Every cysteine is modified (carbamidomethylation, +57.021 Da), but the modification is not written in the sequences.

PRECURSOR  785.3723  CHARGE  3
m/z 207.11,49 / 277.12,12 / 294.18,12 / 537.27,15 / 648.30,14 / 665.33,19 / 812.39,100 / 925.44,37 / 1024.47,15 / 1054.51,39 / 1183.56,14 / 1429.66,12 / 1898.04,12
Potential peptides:
1) AYDGQFKDVFEEIFQNEFK	fairly confident
Modifications: none
Calculated monoisotopic mass: 2353.0903 Da
Share of listed intensity explained: 83%
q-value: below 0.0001
From protein: Isocitrate dehydrogenase [NADP] (RAM_04255, A0A9R0U699)
Position in protein: 218-236
Organism: Amycolatopsis mediterranei
Precursor neutral mass: 2353.095 Da
Order not shown by the fragments: A1-V9, E12-I13, N16-E17, F18-K19
Assignments:
812.39 y6
207.11 a2
1054.51 y8
665.33 y5
1024.47 b9
537.27 y4
1183.56 y9
648.30 y5-NH3
294.18 y2
277.12 int FE

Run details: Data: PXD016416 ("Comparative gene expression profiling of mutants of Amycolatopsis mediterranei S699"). The analysed material came from Amycolatopsis mediterranei S699. Sample details: material: cells. Proteins were cut into peptides with trypsin. The experiment used Q Exactive as its mass spectrometer.